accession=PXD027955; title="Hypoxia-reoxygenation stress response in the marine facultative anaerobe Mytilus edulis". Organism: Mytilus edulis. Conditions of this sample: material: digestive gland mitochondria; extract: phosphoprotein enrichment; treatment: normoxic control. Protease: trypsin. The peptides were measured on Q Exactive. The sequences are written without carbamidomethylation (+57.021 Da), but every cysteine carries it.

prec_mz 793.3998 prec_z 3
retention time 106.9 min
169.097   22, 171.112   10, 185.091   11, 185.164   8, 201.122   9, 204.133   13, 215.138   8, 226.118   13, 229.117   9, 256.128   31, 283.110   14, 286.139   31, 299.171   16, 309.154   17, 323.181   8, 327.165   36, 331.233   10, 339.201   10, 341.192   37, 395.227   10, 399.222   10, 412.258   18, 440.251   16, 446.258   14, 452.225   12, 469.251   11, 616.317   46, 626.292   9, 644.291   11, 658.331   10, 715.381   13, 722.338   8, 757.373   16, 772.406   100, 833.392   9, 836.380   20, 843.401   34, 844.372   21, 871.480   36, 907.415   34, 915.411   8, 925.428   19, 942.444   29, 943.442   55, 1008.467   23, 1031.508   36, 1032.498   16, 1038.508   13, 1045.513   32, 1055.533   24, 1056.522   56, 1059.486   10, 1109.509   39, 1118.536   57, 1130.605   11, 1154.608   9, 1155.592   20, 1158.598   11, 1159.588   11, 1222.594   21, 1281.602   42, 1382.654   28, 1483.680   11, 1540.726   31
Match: TGPAIGIDLGTTYSCVGVFQHGK
Match confidence: 99%
Modifications: only the fixed ones; Theoretical neutral mass: 2377.1736 Da; Precursor mass error: +1.7 ppm; Explained intensity: 53%; Backbone bonds with an ion: 16 of 22; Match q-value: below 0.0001
Labelled peaks:
169.097   22 = internal PA, 171.112   10 = internal IG, 185.091   11 = ?, 185.164   8 = ?, 201.122   9 = internal ID-CO, 204.133   13 = y2, 215.138   8 = ?, 226.118   13 = internal GPA, 229.117   9 = internal ID, 256.128   31 = b3, 283.110   14 = ?, 286.139   31 = internal GID, 299.171   16 = a4, 309.154   17 = b4-H2O, 323.181   8 = y3-H2O, 327.165   36 = b4, 331.233   10 = ?, 339.201   10 = internal GPAI, 341.192   37 = y3, 395.227   10 = ?, 399.222   10 = internal IGID, 412.258   18 = a5, 440.251   16 = b5, 446.258   14 = ?, 452.225   12 = y4-NH3, 469.251   11 = y4, 616.317   46 = y5, 626.292   9 = ?, 644.291   11 = ?, 658.331   10 = ?, 715.381   13 = y6, 722.338   8 = ?, 757.373   16 = ?, 772.406   100 = y7, 833.392   9 = ?, 836.380   20 = ?, 843.401   34 = ?, 844.372   21 = ?, 871.480   36 = y8, 907.415   34 = ?, 915.411   8 = ?, 925.428   19 = ?, 942.444   29 = ?, 943.442   55 = ?, 1008.467   23 = ?, 1031.508   36 = y9, 1032.498   16 = ?, 1038.508   13 = ?, 1045.513   32 = ?, 1055.533   24 = ?, 1056.522   56 = ?, 1059.486   10 = ?, 1109.509   39 = ?, 1118.536   57 = y10, 1130.605   11 = ?, 1154.608   9 = ?, 1155.592   20 = ?, 1158.598   11 = ?, 1159.588   11 = ?, 1222.594   21 = ?, 1281.602   42 = y11, 1382.654   28 = y12, 1483.680   11 = y13, 1540.726   31 = y14